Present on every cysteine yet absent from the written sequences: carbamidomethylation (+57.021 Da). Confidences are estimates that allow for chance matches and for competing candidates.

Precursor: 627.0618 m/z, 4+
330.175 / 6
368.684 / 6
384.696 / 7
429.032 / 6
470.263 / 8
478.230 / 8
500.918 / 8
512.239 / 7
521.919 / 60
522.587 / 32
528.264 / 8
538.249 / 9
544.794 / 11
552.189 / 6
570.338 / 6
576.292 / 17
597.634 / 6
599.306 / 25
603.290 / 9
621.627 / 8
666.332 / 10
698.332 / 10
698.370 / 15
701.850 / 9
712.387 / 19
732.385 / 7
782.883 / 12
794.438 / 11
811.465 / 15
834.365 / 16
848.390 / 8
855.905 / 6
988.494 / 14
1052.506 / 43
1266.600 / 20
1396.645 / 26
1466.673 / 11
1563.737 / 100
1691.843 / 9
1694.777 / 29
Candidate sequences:
1. IENLEIVMPAEDVPGGERPM[Oxidation]HR | 99%
PTMs: oxidation on M20; Monoisotopic mass: 2504.2152 Da; Precursor error: +1.2 ppm; Bond coverage: 11 of 21; Protein's organism: Caulobacter vibrioides; Neutral mass: 2504.218 Da; Order taken from the database: I1-L4, G15-R22
Fragment assignments: {"y(8) 2+": 478.230, "y(9) +P": 1052.506, "y(10) 2+ +V": 576.292, "y(11) +D": 1266.600, "y(12) 2+ +E": 698.332, "y(13) +A": 1466.673, "y(14) +P": 1563.737, "y(14) 3+": 521.919, "y(15) +M": 1694.777, "b(4)": 470.263, "b(5) +E": 599.306, "b(6) +I": 712.387, "b(7) +V": 811.465, "y(12)-CH4SO 2+": 666.332, "b(7)-NH3": 794.438, "internal PAEDV": 512.239}

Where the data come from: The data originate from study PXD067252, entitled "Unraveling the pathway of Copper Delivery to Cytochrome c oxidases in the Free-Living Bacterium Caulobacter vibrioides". Species sampled: Caulobacter vibrioides NA1000. Recorded for this sample: strain: NA1000; material: whole cells. Enzyme: trypsin. The instrument used was timsTOF Pro.